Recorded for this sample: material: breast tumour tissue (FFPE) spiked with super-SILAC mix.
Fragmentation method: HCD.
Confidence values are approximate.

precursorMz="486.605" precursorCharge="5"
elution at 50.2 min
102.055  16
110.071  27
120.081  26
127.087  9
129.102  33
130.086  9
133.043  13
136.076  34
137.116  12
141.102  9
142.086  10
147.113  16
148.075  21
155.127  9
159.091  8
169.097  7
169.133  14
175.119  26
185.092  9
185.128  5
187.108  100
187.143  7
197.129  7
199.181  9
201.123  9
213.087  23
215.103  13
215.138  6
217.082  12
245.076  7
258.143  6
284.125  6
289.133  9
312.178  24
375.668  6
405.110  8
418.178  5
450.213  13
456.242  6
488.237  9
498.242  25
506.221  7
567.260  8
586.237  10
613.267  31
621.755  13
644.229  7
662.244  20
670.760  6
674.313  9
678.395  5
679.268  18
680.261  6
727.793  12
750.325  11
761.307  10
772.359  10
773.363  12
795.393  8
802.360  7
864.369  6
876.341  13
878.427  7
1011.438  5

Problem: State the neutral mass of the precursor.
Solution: 2427.989 Da, which is the difference m/z − 1.00728 multiplied by 5.

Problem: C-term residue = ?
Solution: Arginine, i.e. R.

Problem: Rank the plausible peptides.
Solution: DVDEC(cam)KEVPDAC(cam)FNHN(deam)GEHR (99%)

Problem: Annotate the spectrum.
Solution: 187.11 [a2], 613.27 [y5], 110.07 [imm(H)], 175.12 [y1], 120.08 [imm(F)], 498.24 [y4], 312.18 [y2], 213.09 [PD internal], 679.27 [y11^2], 102.06 [imm(E)], 169.13 [VP-CO internal], 876.34 [b7], 133.04 [imm(C(cam))], 215.10 [b2], 621.76 [y10^2], 727.79 [y12^2], 217.08 [DE-CO internal], 750.33 [y6], 586.24 [y9^2], 289.13 [C(cam)K internal], 185.09 [PD-CO internal], 405.11 [DEC(cam) internal], 506.22 [y8^2], 197.13 [VP internal], 245.08 [DE internal], 258.14 [KE internal], 670.76 [y11-NH3^2], 284.13 [PDA internal], 864.37 [y7], 375.67 [y6^2], 1011.44 [y8], 418.18 [EC(cam)K internal]

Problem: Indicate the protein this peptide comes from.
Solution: Thrombospondin-1 (THBS1, P07996), residues 588 to 607.

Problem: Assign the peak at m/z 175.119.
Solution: The signal at m/z 175.119 is annotated y1: the last residue (R), charge 1+.

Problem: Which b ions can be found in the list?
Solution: b2 and b7.